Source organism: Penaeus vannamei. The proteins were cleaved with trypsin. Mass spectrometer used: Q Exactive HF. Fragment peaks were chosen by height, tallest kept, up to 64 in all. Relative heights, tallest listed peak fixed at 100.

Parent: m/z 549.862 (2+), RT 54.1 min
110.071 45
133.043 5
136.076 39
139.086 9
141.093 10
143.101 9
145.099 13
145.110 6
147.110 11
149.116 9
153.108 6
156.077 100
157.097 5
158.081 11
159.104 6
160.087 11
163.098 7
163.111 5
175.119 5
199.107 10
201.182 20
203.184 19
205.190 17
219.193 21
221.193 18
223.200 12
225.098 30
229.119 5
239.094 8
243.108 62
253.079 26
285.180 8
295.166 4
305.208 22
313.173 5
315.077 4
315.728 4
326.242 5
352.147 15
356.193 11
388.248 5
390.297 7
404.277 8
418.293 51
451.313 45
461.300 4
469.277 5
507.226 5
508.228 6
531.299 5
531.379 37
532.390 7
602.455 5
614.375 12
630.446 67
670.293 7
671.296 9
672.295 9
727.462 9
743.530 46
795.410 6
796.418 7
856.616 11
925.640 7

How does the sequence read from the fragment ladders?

Neutral precursor mass: 1097.709 Da, from m/z 549.862 at charge 2+.

The y series goes from the C-terminus, and its starting value is water plus a proton (19.018):
y1 156.077: +137.059 = H
y2 243.108: +87.031 = S
y3 356.193: +113.085 = L/I
y4 469.277: +113.084 = L/I
The whole peptide (MH+) lies 629.44 above the last y ion, matching a gap, left open

We read the b series from the N-terminus, starting from a proton (1.007):
b1 418.293: +417.286 = L/I with the terminal +304.21
b2 531.379: +113.086 = L/I
b3 630.446: +99.067 = V
b4 743.530: +113.084 = L/I
b5 856.616: +113.086 = L/I
Last b ion to whole peptide (MH+, less water): 224.09 = a gap that fits H + S (order open)

Answer: the peptide is (itraq8)-ILVIISH, with calculated mass 1097.712 Da. The masses do not tell L from I, so that choice is not read from the ladders.

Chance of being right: 0.99
Labelled peaks: imm H (110.071); y1 (156.077); y2-H2O (225.098); y2 (243.108); internal-LVI (326.242); y3 (356.193); a1 (390.297); b1 (418.293); y4 (469.277); b2 (531.379); a3 (602.455); b3 (630.446); b4 (743.530); b5 (856.616); b6-H2O (925.640)